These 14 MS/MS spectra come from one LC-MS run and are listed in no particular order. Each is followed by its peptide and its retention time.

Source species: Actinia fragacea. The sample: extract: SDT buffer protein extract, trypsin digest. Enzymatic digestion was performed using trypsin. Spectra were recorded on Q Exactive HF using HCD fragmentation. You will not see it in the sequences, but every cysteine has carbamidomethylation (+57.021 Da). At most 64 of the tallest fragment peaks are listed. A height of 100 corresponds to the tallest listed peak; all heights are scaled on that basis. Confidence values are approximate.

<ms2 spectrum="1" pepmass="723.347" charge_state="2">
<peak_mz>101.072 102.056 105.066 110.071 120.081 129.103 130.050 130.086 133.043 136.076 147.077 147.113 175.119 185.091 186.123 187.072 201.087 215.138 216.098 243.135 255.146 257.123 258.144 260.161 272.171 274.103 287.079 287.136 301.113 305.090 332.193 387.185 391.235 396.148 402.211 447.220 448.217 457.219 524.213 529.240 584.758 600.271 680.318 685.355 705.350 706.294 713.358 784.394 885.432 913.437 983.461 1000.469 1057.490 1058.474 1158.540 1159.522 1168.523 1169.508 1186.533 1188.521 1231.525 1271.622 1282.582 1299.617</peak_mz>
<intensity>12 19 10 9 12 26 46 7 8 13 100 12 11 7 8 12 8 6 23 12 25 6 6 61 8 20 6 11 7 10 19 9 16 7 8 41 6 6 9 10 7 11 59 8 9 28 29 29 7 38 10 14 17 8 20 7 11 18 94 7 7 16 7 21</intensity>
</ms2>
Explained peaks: 147.08 y(1) +Q, 260.16 y(2) +L, 529.24 b(4), 600.27 b(5) +A, 713.36 b(6) +L, 784.39 b(7) +A, 913.44 b(8) +E, 457.22 b(8)(2+), 1000.47 b(9) +S, 1057.49 b(10) +G, 1186.53 b(11) +E, 1299.62 b(12) +L, 130.05 y(1)-NH3, 243.14 y(2)-NH3, 448.22 b(8)-H2O(2+), 1168.52 b(11)-H2O, 1169.51 b(11)-NH3, 1282.58 b(12)-NH3, 101.07 a(1), 1158.54 a(11), 1271.62 a(12), 187.07 int. GE, 201.09 int. EA, 274.10 int. ESG, 387.19 int. SGEL, 102.06 E immonium
Match: QRDEALAESGELQ
P(correct): 0.99
RT: 27.3 min

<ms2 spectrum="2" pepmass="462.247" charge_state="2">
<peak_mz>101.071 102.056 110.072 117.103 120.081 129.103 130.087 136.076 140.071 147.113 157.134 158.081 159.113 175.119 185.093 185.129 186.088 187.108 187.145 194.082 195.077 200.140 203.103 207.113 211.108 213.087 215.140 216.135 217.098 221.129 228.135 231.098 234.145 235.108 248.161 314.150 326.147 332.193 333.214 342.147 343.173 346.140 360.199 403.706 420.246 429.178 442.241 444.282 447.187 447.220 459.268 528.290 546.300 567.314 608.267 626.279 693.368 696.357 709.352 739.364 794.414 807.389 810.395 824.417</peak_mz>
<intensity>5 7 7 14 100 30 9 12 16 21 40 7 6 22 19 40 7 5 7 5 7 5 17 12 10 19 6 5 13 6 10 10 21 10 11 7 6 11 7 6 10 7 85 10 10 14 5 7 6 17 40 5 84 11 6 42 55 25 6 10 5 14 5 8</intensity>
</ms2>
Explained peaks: 147.11 y(1) +K, 234.15 y(2) +S, 333.21 y(3) +V, 420.25 y(4) +S, 567.31 y(5) +F, 696.36 y(6) +E, 824.42 y(7) +Q, 228.14 b(2) +VQ, 129.10 y(1)-H2O, 130.09 y(1)-NH3, 216.14 y(2)-H2O, 807.39 y(7)-NH3, 403.71 y(7)-H2O(2+), 211.11 b(2)-NH3, 200.14 a(2), 101.07 Q immonium, 102.06 E immonium, 120.08 F immonium
Match: VQEFSVSK
P(correct): 0.99
RT: 20.4 min

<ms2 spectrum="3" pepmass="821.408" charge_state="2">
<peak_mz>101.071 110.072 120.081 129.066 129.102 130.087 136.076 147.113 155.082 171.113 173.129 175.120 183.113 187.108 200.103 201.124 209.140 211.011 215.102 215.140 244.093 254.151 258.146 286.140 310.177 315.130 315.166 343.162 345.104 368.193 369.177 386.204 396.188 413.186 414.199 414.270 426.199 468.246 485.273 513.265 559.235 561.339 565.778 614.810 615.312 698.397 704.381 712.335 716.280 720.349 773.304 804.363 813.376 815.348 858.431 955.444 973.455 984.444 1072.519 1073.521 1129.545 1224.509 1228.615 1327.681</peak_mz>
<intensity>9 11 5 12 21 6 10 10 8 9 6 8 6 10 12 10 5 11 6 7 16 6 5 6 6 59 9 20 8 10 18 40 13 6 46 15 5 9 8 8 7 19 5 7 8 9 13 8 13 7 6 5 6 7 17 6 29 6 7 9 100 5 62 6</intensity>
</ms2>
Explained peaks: 147.11 y(1) +K, 414.27 y(4) +GPI, 561.34 y(5) +F, 698.40 y(6) +H, 858.43 y(7) +C, 973.46 y(8) +N[+0.9840], 1072.52 y(9) +V, 1129.55 y(10) +G, 1228.62 y(11) +V, 614.81 y(11)(2+), 1327.68 y(12) +V, 129.07 b(2) +AG, 200.10 b(3) +A, 315.13 b(4) +D, 414.20 b(5) +V, 513.27 b(6) +V, 129.10 y(1)-H2O, 130.09 y(1)-NH3, 396.19 b(5)-H2O, 101.07 a(2), 386.20 a(5), 485.27 a(6), 155.08 int. GP, 187.11 int. DV-CO, 215.10 int. DV, 244.09 int. GAD, 286.14 int. ADV, 343.16 int. GADV, 110.07 H immonium, 120.08 F immonium, 615.31 y(11)(2+)+i, 1073.52 y(9)+i
Match: AGADVVGVN[+0.9840]CHFGPIK
P(correct): 0.99
RT: 42.4 min

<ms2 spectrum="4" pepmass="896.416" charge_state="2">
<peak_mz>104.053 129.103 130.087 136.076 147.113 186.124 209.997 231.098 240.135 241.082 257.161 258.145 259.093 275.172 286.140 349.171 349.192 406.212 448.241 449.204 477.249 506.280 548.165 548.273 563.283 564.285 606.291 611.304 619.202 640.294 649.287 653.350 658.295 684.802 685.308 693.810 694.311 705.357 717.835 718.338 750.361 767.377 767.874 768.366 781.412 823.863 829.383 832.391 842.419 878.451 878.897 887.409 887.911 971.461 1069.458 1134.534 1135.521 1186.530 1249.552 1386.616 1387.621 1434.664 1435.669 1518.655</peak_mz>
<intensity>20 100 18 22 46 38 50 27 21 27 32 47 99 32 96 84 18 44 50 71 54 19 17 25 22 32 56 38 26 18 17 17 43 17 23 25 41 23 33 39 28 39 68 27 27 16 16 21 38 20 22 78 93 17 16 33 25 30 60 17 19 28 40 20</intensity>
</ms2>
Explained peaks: 147.11 y(1) +K, 275.17 y(2) +Q, 406.21 y(3) +M, 477.25 y(4) +A, 606.29 y(5) +E, 705.36 y(6) +V, 842.42 y(7) +H, 971.46 y(8) +E, 1134.53 y(9) +Y, 1249.55 y(10) +D, 1434.66 y(12) +GK, 717.84 y(12)(2+), 767.38 y(13)(2+) +V, 259.09 b(2) +EE, 658.30 b(6), 1186.53 b(10), 1386.62 b(12) +EA, 693.81 b(12)(2+), 129.10 y(1)-H2O, 130.09 y(1)-NH3, 257.16 y(2)-H2O, 258.15 y(2)-NH3, 241.08 b(2)-H2O, 640.29 b(6)-H2O, 1069.46 b(9)-H2O, 649.29 b(11)-H2O(2+), 684.80 b(12)-H2O(2+), 685.31 b(12)-NH3(2+), 231.10 a(2), 887.41 precursor-H2O(2+), 887.91 precursor-NH3(2+), 186.12 int. GK, 286.14 int. EVG, 104.05 M immonium, 136.08 Y immonium, 694.31 b(12)(2+)+i, 718.34 y(12)(2+)+i, 767.87 y(13)(2+)+i, 1387.62 b(12)+i, 1435.67 y(12)+i
Match: EEVGKDYEHVEAMQK
P(correct): 0.99
RT: 21.6 min

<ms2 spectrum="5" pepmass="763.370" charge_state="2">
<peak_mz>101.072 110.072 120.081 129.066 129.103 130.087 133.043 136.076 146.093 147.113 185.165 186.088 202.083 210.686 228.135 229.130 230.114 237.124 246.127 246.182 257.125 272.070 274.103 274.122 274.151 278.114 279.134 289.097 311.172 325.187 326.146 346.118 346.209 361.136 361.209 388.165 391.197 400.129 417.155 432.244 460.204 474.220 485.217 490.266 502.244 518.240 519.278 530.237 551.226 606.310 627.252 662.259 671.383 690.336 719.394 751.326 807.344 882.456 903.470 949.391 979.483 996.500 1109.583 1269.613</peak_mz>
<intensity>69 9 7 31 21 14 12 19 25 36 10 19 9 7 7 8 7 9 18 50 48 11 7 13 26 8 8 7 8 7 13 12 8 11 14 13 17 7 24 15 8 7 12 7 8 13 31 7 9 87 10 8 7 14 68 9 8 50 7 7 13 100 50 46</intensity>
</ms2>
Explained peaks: 147.11 y(1) +K, 246.18 y(2) +V, 361.21 y(3) +D, 432.24 y(4) +A, 519.28 y(5) +S, 606.31 y(6) +S, 719.39 y(7) +L, 882.46 y(8) +Y, 996.50 y(9) +N, 1109.58 y(10) +L, 1269.61 y(11) +C, 129.07 b(2) +AG, 257.13 b(3) +Q, 417.16 b(4) +C, 530.24 b(5) +L, 807.34 b(7) +NY, 129.10 y(1)-H2O, 130.09 y(1)-NH3, 690.34 y(12)-H2O(2+), 400.13 b(4)-NH3, 627.25 b(6)-NH3, 101.07 a(2), 229.13 a(3), 502.24 a(5), 186.09 int. GQ, 228.14 int. LN, 246.13 int. CL-CO, 274.10 int. SAD, 274.12 int. CL, 278.11 int. NY, 289.10 int. QC, 346.12 int. GQC, 361.14 int. SSAD, 388.17 int. CLN, 391.20 int. LNY, 551.23 int. CLNY, 133.04 C(cam) immonium, 136.08 Y immonium
Match: AGQCLNYLSSADVK
P(correct): 0.99
RT: 38.8 min

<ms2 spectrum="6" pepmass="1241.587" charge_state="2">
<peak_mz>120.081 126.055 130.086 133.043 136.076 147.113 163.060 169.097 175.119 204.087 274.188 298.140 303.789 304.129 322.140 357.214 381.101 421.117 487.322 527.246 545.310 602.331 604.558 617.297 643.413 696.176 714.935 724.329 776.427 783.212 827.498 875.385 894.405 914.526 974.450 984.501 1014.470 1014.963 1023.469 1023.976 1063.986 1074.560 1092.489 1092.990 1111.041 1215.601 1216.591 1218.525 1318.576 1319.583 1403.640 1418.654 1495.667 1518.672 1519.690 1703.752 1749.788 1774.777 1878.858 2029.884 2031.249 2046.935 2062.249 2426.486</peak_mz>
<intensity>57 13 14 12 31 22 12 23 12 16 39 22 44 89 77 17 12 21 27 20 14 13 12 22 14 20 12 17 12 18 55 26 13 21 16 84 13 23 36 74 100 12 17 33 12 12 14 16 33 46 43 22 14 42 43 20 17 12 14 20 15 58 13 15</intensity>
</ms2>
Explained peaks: 147.11 y(1) +K, 545.31 y(5), 602.33 y(6) +G, 984.50 y(10), 1215.60 y(13) +SGS, 1403.64 y(15) +GM, 1518.67 y(16) +N[+0.9840], 1703.75 y(18) +GQ, 1774.78 y(19) +A, 2029.88 y(22) +PGT, 1063.99 y(23)(2+) +P, 1092.49 y(24)(2+) +G, 1749.79 b(20), 130.09 y(1)-NH3, 1092.99 y(24)(2+)+i
Match: GLQGPPGTAGQN[+0.9840]GMSGSPGPMGPMGLK
P(correct): 0.98
RT: 56.0 min

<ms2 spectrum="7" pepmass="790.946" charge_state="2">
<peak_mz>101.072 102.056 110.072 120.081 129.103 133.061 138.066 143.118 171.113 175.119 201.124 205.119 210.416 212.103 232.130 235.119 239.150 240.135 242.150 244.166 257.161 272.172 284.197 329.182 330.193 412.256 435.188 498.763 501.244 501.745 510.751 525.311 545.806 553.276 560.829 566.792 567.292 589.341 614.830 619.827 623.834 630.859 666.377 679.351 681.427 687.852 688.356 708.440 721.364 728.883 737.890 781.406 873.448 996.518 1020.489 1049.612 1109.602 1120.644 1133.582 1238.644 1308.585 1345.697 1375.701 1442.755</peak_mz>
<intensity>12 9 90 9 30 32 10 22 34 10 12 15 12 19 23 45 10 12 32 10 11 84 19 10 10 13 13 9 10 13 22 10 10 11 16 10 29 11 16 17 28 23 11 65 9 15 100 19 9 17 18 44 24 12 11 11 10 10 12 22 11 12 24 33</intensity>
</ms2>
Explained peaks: 133.06 y(1) +N, 232.13 y(2) +V, 873.45 y(9), 171.11 b(2) +AV, 284.20 b(3) +I, 412.26 b(4) +Q, 708.44 b(7) +KPA, 1049.61 b(10) +PPF, 525.31 b(10)(2+), 1120.64 b(11) +A, 560.83 b(11)(2+), 589.34 b(12)(2+) +G, 630.86 b(13)-H2O(2+), 666.38 b(14)-H2O(2+), 143.12 a(2), 329.18 int. GTAV, 101.07 Q immonium, 120.08 F immonium
Match: AVIQKPAPPFAGTAVN
P(correct): 0.99
RT: 42.2 min

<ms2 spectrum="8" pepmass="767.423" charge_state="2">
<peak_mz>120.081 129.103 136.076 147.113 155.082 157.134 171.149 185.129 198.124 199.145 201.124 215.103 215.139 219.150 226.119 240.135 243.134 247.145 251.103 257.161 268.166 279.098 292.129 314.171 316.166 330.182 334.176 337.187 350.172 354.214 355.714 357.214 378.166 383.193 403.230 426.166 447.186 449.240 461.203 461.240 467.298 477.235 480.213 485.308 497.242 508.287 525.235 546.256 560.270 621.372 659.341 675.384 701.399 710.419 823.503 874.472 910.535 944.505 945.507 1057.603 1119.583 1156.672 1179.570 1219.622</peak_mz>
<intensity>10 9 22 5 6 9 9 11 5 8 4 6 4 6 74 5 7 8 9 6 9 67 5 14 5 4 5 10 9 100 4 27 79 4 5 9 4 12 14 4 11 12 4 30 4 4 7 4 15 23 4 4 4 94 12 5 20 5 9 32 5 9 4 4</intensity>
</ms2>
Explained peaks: 357.21 y(4), 485.31 y(5) +K, 710.42 y(7) +PQ, 355.71 y(7)(2+), 823.50 y(8) +L, 910.54 y(9) +S, 1057.60 y(10) +F, 1156.67 y(11) +V, 279.10 b(2) +YD, 378.17 b(3) +V, 477.24 b(4) +V, 185.13 y(2)-H2O, 251.10 a(2), 350.17 a(3), 449.24 a(4), 155.08 int. PG, 171.15 int. VV-CO, 198.12 int. PQ-CO, 199.15 int. VV, 201.12 int. SL, 215.10 int. DV, 219.15 int. VF-CO, 226.12 int. PQ, 247.15 int. VF, 257.16 int. QK, 268.17 int. PGL, 314.17 int. DVV, 316.17 int. VFS-H2O, 334.18 int. VFS, 354.21 int. PQK, 461.24 int. DVVF, 467.30 int. LPQK, 508.29 int. PQKPG, 621.37 int. PQKPGL, 120.08 F immonium, 136.08 Y immonium
Match: YDVVFSLPQKPGLA
P(correct): 0.99
RT: 64.4 min

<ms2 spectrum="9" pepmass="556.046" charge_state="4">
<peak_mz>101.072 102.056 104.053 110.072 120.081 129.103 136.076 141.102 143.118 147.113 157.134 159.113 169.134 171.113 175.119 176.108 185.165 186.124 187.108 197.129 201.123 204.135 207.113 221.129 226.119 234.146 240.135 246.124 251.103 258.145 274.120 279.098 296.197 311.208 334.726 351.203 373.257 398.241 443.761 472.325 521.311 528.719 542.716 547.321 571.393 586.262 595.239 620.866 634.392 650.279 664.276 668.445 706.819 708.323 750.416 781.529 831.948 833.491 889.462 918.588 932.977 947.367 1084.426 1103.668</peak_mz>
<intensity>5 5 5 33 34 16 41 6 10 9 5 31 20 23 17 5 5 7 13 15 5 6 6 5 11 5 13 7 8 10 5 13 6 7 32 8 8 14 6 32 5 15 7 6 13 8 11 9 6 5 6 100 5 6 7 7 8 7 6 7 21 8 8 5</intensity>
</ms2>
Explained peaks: 175.12 y(1) +R, 373.26 y(3) +VV, 472.33 y(4) +V, 571.39 y(5) +V, 668.45 y(6) +P, 334.73 y(6)(2+), 781.53 y(7) +I, 918.59 y(8) +H, 1103.67 y(10) +NA, 620.87 y(11)(2+) +H, 750.42 y(13)(2+) +CV, 831.95 y(14)(2+) +Y, 889.46 y(15)(2+) +D, 932.98 y(16)(2+) +S, 171.11 b(2) +LG, 258.15 b(3) +S, 240.14 b(3)-H2O, 143.12 a(2), 159.11 int. SV-CO, 169.13 int. PV-CO, 187.11 int. SV, 197.13 int. PV, 251.10 int. DY-CO, 279.10 int. DY, 296.20 int. PVV, 110.07 H immonium, 136.08 Y immonium
Match: LGSVSDYCVHNAHIPVVVVR
P(correct): 0.99
RT: 45.8 min

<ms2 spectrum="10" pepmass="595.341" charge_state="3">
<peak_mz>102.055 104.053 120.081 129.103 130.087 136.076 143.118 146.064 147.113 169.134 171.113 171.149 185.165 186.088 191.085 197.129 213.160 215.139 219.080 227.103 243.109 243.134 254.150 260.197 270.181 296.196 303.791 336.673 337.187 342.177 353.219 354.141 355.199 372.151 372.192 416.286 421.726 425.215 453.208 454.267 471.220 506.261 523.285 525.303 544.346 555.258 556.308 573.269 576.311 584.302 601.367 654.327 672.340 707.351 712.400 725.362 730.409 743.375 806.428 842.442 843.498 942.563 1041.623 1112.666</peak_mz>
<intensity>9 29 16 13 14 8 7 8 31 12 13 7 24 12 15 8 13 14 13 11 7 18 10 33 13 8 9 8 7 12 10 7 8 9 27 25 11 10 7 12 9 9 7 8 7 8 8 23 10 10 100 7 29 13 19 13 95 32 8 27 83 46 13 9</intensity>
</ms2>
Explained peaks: 147.11 y(1) +K, 260.20 y(2) +I, 416.29 y(4) +GV, 544.35 y(5) +Q, 601.37 y(6) +G, 730.41 y(7) +E, 843.50 y(8) +L, 942.56 y(9) +V, 1041.62 y(10) +V, 1112.67 y(11) +A, 219.08 b(2) +MS, 573.27 b(6), 672.34 b(7) +V, 743.38 b(8) +A, 842.44 b(9) +V, 129.10 y(1)-H2O, 130.09 y(1)-NH3, 712.40 y(7)-H2O, 555.26 b(6)-H2O, 654.33 b(7)-H2O, 725.36 b(8)-H2O, 191.09 a(2), 143.12 int. VA-CO, 169.13 int. PV-CO, 171.11 int. VA, 185.17 int. VL-CO, 186.09 int. GQ, 197.13 int. PV, 213.16 int. VL, 215.14 int. LE-CO, 243.11 int. GQG, 243.13 int. LE, 254.15 int. GPV, 270.18 int. VVA, 296.20 int. PVV, 342.18 int. GQGV, 353.22 int. GPVV, 355.20 int. TGPV, 372.15 int. EGQG, 102.06 E immonium, 104.05 M immonium
Match: MSTGPVVAVVLEGQGVIK
P(correct): 0.99
RT: 70.3 min

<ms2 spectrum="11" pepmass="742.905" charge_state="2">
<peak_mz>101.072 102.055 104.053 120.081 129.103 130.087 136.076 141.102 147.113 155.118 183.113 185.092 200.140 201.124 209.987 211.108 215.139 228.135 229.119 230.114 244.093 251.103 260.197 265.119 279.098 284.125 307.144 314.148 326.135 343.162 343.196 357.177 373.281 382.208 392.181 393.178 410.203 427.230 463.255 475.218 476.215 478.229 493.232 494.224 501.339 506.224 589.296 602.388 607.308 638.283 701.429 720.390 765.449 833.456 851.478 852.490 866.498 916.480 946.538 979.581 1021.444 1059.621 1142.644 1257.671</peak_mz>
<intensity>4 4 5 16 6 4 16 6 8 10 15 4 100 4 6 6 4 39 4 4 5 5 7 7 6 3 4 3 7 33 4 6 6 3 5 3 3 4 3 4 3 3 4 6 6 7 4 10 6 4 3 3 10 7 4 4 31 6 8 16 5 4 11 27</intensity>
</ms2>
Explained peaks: 147.11 y(1) +K, 260.20 y(2) +L, 373.28 y(3) +I, 501.34 y(4) +Q, 602.39 y(5) +T, 765.45 y(6) +Y, 866.50 y(7) +T, 979.58 y(8) +I, 1142.64 y(9) +Y, 1257.67 y(10) +D, 228.14 b(2) +NI, 343.16 b(3) +D, 506.22 b(4) +Y, 129.10 y(1)-H2O, 130.09 y(1)-NH3, 211.11 b(2)-NH3, 326.14 b(3)-NH3, 200.14 a(2), 478.23 a(4), 201.12 int. ID-CO, 215.14 int. IT, 229.12 int. ID, 230.11 int. TQ, 251.10 int. DY-CO, 265.12 int. TY, 279.10 int. DY, 343.20 int. TQI, 392.18 int. IDY, 393.18 int. YTQ, 493.23 int. DYIT, 494.22 int. TYTQ, 101.07 Q immonium, 136.08 Y immonium
Match: NIDYITYTQILK
P(correct): 0.99
RT: 64.0 min

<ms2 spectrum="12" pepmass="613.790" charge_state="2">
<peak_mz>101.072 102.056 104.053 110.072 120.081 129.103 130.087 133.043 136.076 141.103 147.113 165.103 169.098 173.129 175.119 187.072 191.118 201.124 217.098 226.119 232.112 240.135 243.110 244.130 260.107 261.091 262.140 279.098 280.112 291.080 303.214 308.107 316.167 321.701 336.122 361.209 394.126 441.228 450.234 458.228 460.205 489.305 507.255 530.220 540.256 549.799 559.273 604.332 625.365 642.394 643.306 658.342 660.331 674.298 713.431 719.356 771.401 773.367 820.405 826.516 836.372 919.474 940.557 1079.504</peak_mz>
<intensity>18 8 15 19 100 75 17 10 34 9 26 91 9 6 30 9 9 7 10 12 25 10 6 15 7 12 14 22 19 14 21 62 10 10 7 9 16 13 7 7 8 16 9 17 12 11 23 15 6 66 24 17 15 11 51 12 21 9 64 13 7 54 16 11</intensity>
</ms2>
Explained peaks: 147.11 y(1) +K, 262.14 y(2) +D, 361.21 y(3) +V, 489.31 y(4) +K, 604.33 y(5) +D, 719.36 y(6) +D, 820.41 y(7) +T, 919.47 y(8) +V, 1079.50 y(9) +C, 540.26 y(9)(2+), 308.11 b(2) +FC, 129.10 y(1)-H2O, 130.09 y(1)-NH3, 244.13 y(2)-H2O, 280.11 a(2), 458.23 int. DDKV, 460.21 int. TDDK, 120.08 F immonium, 133.04 C(cam) immonium
Match: FCVTDDKVDK
P(correct): 0.99
RT: 20.0 min

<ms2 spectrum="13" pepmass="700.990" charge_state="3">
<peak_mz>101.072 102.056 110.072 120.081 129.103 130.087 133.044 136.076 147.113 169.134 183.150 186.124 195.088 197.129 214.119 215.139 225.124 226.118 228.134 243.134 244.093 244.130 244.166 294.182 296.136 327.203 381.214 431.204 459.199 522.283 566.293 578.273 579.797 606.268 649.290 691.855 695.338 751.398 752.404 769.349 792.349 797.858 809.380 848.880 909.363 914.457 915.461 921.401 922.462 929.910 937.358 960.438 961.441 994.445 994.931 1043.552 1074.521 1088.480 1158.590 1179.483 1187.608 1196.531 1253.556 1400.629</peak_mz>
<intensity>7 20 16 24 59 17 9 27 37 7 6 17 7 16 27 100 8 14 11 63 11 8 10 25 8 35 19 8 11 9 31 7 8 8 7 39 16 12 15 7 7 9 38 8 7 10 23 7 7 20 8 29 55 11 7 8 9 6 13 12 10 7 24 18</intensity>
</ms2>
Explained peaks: 147.11 y(1) +K, 294.18 y(2) +F, 381.21 y(3) +S, 566.29 y(5) +GQ, 695.34 y(6) +E, 809.38 y(7) +N, 922.46 y(8) +I, 1196.53 y(11) +GGC, 1253.56 y(12) +G, 1400.63 y(13) +F, 769.35 y(14)(2+) +H, 797.86 y(15)(2+) +G, 929.91 y(17)(2+) +YT, 243.13 b(2) +LE, 1179.48 b(11), 129.10 y(1)-H2O, 130.09 y(1)-NH3, 792.35 y(7)-NH3, 921.40 y(17)-NH3(2+), 225.12 b(2)-H2O, 215.14 a(2), 195.09 int. GH, 228.13 int. IN, 244.09 int. NE, 296.14 int. TGH, 459.20 int. YTGH, 101.07 Q immonium, 102.06 E immonium, 110.07 H immonium, 120.08 F immonium, 133.04 C(cam) immonium, 136.08 Y immonium
Match: LEYTGHFGGGCINEGQSFK
P(correct): 0.99
RT: 39.9 min

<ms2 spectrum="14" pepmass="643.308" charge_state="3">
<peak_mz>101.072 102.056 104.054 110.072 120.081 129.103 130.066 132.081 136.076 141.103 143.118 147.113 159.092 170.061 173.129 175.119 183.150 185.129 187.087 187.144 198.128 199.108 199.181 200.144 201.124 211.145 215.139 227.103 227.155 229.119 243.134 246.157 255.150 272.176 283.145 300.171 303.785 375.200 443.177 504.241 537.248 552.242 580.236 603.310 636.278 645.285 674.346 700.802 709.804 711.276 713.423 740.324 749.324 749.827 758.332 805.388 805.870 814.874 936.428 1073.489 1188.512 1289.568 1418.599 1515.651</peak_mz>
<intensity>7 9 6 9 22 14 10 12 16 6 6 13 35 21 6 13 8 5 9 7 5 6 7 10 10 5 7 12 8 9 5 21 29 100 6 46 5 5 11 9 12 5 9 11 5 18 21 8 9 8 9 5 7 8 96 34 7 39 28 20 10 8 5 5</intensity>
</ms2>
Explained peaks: 175.12 y(1) +R, 246.16 y(2) +A, 375.20 y(3) +E, 504.24 y(4) +E, 603.31 y(5) +V, 674.35 y(6) +A, 805.39 y(7) +M, 936.43 y(8) +M, 1073.49 y(9) +H, 537.25 y(9)(2+), 1188.51 y(10) +D, 1289.57 y(11) +T, 645.29 y(11)(2+), 1418.60 y(12) +E, 709.80 y(12)(2+), 1515.65 y(13) +P, 758.33 y(13)(2+), 814.87 y(14)(2+) +L, 300.17 b(2) +WI, 636.28 y(11)-H2O(2+), 700.80 y(12)-H2O(2+), 749.32 y(13)-H2O(2+), 805.87 y(14)-H2O(2+), 272.18 a(2), 183.15 int. LP-CO, 199.11 int. PE-CO, 201.12 int. VE-CO, 211.15 int. LP, 227.10 int. PE, 229.12 int. VE, 443.18 int. PETD, 580.24 int. PETDH, 711.28 int. PETDHM, 102.06 E immonium, 104.05 M immonium, 110.07 H immonium, 159.09 W immonium, 749.83 y(13)-H2O(2+)+i
Match: WILPETDHMMAVEEAR
P(correct): 0.99
RT: 58.1 min